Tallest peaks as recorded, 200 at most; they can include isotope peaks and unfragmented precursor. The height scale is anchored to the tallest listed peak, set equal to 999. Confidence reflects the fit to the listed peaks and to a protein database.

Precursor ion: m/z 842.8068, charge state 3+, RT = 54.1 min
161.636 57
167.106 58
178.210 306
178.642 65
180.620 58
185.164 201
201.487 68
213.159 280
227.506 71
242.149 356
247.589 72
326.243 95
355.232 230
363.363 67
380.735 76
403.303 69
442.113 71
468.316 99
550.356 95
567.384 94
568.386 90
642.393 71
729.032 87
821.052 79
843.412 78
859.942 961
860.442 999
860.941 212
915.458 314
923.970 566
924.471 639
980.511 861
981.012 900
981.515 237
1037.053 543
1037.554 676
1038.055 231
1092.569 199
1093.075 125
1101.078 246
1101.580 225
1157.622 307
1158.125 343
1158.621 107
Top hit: VILQLIQPTSGSVRFEGQELVGR
Match confidence: 0.90
Molecular formula: C112H188N32O34
Error: +0.8 ppm
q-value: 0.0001
Species: Mycolicibacterium smegmatis
Residues the ladder does not order: V1-I2, P8-R23
Peak identities: 860.442 [y(16)++ M+1]; 859.942 [y(16)++]; 981.012 [y(18)++ M+1]; 980.511 [y(18)++]; 1037.554 [y(19)++ M+1]; 924.471 [y(17)++ M+1]; 923.970 [y(17)++]; 1037.053 [y(19)++]; 242.149 [internal LQ]; 1158.125 [y(21)++ M+1]; 915.458 [y(17)-NH3++]; 1157.622 [y(21)++]; 213.159 [b(2)]; 1101.078 [y(20)++]; 981.515 [y(18)++ M+2]; 1038.055 [y(19)++ M+2]; 355.232 [internal ILQ]; 1101.580 [y(20)++ M+1]; 860.941 [y(16)++ M+2]; 185.164 [a(2)]; 1092.569 [y(20)-NH3++]; 1093.075 [y(20)-NH3++ M+1]; 1158.621 [y(21)++ M+2]; 468.316 [internal ILQL]; 326.243 [b(3)]; 550.356 [b(5)-NH3]; 567.384 [b(5)]

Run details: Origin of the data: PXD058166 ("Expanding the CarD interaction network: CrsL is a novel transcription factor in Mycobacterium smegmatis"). The material is from Mycolicibacterium smegmatis. Experimental condition: material: cells; genotype: ApeB-FLAG; treatment: anhydrotetracycline induction; dose: 10 ng/mL anhydrotetracycline; time: stationary phase (24 h); medium: Middlebrook 7H9 with 0.2% glycerol and 0.05% Tween 80; extract: anti-FLAG immunoprecipitation eluate. Proteins were subjected to digestion with trypsin. Instrument: Orbitrap Fusion Lumos (fragmentation by HCD).